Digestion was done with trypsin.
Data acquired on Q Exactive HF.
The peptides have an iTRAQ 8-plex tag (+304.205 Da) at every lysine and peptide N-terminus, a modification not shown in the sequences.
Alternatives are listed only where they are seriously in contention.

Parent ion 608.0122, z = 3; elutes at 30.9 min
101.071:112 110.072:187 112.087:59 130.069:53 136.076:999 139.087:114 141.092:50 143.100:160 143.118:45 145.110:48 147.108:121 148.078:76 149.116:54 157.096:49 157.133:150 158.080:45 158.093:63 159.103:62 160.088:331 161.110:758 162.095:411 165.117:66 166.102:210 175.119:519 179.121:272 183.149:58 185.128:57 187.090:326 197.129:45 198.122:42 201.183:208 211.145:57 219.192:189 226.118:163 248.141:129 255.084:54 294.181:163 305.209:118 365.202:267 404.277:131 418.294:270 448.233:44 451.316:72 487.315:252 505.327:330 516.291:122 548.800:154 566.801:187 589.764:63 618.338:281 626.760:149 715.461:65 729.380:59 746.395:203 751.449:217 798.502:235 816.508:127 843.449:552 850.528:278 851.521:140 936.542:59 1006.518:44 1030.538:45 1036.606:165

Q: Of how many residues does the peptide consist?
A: The peptide is 14 residues long.

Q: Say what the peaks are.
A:
101.071,Imm-Q
112.087,Imm-R-NH3
136.076,Imm-Y
158.093,y1-NH3
175.119,y1
305.209,cleaved tag
418.294,b1
448.233,y4
487.315,b2-H2O
505.327,b2
618.338,y6
715.461,b4
746.395,y7
798.502,b5-H2O
816.508,b5
843.449,y8
1006.518,y9

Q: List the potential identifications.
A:
* LSPITYPQGLAMAR (0.99)

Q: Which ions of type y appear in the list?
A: y1, y4, y6, y7, y8 and y9.

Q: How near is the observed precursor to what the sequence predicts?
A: The mass error is +1.2 ppm, as the calculated m/z is 608.0115.

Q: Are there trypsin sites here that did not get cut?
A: No missed cleavages.